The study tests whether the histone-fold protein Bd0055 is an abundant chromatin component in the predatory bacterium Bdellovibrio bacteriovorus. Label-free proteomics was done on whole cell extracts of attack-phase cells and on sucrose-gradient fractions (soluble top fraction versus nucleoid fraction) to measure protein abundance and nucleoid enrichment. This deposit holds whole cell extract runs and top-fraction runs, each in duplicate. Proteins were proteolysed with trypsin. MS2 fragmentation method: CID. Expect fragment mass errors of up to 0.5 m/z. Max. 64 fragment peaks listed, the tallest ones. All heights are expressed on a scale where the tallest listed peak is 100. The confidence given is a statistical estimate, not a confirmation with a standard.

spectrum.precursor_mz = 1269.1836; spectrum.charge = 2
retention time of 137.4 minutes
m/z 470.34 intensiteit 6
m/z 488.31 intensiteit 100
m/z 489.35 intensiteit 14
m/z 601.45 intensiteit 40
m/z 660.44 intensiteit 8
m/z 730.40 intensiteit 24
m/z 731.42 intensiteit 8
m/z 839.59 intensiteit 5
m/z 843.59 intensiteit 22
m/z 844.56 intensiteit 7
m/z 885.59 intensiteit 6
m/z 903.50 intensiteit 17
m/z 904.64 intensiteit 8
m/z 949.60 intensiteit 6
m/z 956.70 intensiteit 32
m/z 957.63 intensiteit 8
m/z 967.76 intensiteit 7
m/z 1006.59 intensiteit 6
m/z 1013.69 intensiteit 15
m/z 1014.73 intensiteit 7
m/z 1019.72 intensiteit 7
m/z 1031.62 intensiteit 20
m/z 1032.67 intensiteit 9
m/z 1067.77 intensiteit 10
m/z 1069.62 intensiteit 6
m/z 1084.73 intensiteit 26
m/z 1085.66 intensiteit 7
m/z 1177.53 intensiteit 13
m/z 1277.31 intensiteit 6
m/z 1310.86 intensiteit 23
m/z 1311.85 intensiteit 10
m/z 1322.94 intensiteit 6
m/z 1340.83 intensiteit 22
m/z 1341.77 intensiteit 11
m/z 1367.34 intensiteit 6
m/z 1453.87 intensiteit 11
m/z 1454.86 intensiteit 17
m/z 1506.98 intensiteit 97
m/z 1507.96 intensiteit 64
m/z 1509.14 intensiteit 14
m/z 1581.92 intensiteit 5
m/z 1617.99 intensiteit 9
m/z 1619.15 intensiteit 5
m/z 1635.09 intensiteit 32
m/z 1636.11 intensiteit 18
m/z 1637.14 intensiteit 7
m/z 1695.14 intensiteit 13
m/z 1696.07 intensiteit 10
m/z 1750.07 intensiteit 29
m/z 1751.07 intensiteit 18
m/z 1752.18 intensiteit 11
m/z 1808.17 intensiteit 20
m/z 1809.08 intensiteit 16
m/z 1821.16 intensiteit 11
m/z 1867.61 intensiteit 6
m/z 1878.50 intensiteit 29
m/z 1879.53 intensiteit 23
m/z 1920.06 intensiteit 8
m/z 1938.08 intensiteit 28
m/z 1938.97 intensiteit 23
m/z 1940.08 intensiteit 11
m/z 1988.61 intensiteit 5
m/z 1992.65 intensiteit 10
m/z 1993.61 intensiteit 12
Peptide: IASGAM[Oxidation]LGADQPVILQLLEIPDEK
Match probability: 0.99
PTMs: oxidation on M6
Molecular formula: C112H189N27O37S
Calculated monoisotopic mass: 2536.3458 Da
Mass error: +2.7 ppm
Explained intensity: 77%
Backbone bonds with an ion: 15 of 23
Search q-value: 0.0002
Observed mass: 2536.353 Da
Stretches of unproven order: I1-A2, S3-A5, M6-L7, P12-V13, P21-K24
Fragment ions:
m/z 470.34: y4-H2O
m/z 488.31: y4
m/z 489.35: y4 isotope
m/z 601.45: y5
m/z 660.44: b7
m/z 730.40: y6
m/z 731.42: y6 isotope
m/z 843.59: y7
m/z 844.56: y7 isotope
m/z 885.59: b10-H2O
m/z 903.50: b10
m/z 904.64: b10 isotope
m/z 956.70: y8
m/z 957.63: y8 isotope
m/z 1013.69: b11-H2O
m/z 1031.62: b11
m/z 1032.67: b11 isotope
m/z 1067.77: y9-NH3
m/z 1069.62: y19 2+
m/z 1084.73: y9
m/z 1085.66: y9 isotope
m/z 1177.53: y22 2+
m/z 1310.86: y11
m/z 1311.85: y11 isotope
m/z 1322.94: b14-H2O
m/z 1340.83: b14
m/z 1341.77: b14 isotope
m/z 1453.87: b15
m/z 1506.98: y13
m/z 1507.96: y13 isotope
m/z 1581.92: b16
m/z 1617.99: y14-NH3
m/z 1619.15: y14-NH3 isotope
m/z 1635.09: y14
m/z 1636.11: y14 isotope
m/z 1695.14: b17
m/z 1696.07: b17 isotope
m/z 1750.07: y15
m/z 1751.07: y15 isotope
m/z 1808.17: b18
m/z 1809.08: b18 isotope
m/z 1821.16: y16
m/z 1920.06: b19-NH3